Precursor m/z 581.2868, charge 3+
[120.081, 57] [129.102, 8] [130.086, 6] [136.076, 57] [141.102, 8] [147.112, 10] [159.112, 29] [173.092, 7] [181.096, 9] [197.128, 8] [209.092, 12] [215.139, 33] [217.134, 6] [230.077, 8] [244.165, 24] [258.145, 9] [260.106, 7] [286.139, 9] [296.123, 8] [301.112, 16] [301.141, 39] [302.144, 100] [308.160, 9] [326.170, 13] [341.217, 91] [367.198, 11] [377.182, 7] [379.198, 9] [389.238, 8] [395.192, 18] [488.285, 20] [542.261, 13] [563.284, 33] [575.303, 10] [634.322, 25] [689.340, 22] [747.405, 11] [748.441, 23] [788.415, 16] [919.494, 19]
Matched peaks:
136.076  imm. Y
120.081  imm. F
689.340  y6
788.415  y7
301.112  int NDA
147.112  y1
575.303  y5
286.139  int VEG
258.145  y2-H2O
129.102  y1-H2O
389.238  y3
260.106  b2
377.182  int YVN
130.086  y1-NH3
Assignment: MQVEGVFYVNDALEK [90%]
Mods: none | Molecular formula: C78H120N18O25S | Intensity explained: 29% | Backbone bonds with an ion: 6 of 14 | From protein: RNA-splicing ligase RtcB homolog (Rtcb, Q6AYT3) | Position in protein: 30-44 | Precursor neutral mass: 1740.839 Da | Peptide ends: one end was not made by the enzyme

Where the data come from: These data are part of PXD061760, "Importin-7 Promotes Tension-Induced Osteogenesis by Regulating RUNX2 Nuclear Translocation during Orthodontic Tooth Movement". The sample comes from Rattus norvegicus. Cleaved with trypsin. Measured on Q Exactive. Fragments with a clear isotope pattern were recalculated as singly charged ions.